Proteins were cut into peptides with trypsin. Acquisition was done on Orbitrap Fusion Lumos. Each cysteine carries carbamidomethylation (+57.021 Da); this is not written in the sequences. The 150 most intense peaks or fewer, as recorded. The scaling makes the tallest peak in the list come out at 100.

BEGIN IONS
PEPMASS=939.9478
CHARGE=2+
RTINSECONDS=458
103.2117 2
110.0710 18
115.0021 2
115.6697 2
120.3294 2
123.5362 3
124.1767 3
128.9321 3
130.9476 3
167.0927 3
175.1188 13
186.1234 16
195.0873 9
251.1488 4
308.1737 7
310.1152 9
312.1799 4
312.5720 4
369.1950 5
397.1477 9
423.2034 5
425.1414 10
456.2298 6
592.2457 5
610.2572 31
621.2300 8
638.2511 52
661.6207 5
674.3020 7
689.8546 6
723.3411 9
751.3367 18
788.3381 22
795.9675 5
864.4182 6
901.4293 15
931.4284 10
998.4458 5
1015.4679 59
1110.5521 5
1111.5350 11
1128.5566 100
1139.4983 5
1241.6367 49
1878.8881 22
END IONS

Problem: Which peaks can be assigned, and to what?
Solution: y1 at 175.1188; y2 at 312.1799; y3 at 369.1950; y4 at 456.2298; y6 at 674.3020; y7 at 788.3381; y8 at 901.4293; y9 at 1015.4679; y10 at 1128.5566; y11 at 1241.6367; y12++ at 689.8546; b6 at 638.2511; b7 at 751.3367; b8 at 864.4182; y9-NH3 at 998.4458; y10-H2O at 1110.5521; y10-NH3 at 1111.5350; b6-NH3 at 621.2300; a2 at 186.1234; a6 at 610.2572; a7 at 723.3411; parent-NH3++ at 931.4284; parent at 1878.8881; GH-CO internal at 167.0927; GH internal at 195.0873; HI internal at 251.1488; DGH internal at 310.1152; DDGH internal at 425.1414; imm H at 110.0710

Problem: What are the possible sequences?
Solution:
- NVDDGHIININSMSGHR (prob. 99%)

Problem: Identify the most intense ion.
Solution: The peak at m/z 1128.5566 is the ion y10, which here means the last 10 residues (ININSMSGHR), charge 1+.

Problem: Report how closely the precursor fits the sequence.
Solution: Calculated m/z 939.9474 implies an error of +0.4 ppm.

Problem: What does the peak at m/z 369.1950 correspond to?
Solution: m/z 369.1950 is labelled y3, which refers to the last 3 residues (GHR), charge 1+.

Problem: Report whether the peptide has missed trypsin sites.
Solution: Zero.